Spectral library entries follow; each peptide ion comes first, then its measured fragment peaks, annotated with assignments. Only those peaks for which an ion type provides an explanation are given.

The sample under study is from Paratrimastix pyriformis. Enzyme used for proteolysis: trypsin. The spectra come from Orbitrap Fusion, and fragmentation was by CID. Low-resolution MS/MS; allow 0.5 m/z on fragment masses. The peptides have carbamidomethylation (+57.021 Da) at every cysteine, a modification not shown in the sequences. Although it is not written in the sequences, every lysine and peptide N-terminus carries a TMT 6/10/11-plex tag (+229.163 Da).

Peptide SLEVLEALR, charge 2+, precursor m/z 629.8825
271.15 8 y2-NH3
289.11 5 a1
317.22 14 b1
359.19 63 y3
415.15 7 y7(2+)
430.28 20 b2
488.22 6 y4
531.36 7 a3
559.18 53 b3
601.25 9 y5
620.90 68 prec-H2O(2+)
658.30 49 b4
700.33 43 y6
771.42 43 b5
829.38 20 y7
872.48 8 a6
900.58 100 b6
942.44 22 y8
943.40 9 y8 iso1
971.66 75 b7
1084.74 33 b8
Conf.: firm

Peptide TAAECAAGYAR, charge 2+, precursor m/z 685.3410
303.28 8 a1
331.27 10 b1
402.25 13 b2
473.20 6 b3
537.07 9 y5
602.25 27 b4
608.32 8 y6
676.26 100 prec-H2O(2+)
762.27 15 b5
768.19 42 y7
833.27 12 b6
897.25 7 y8
904.26 24 b7
961.44 26 b8
968.53 20 y9
1039.24 27 y10
1124.47 16 b9
1195.57 22 b10
Conf.: firm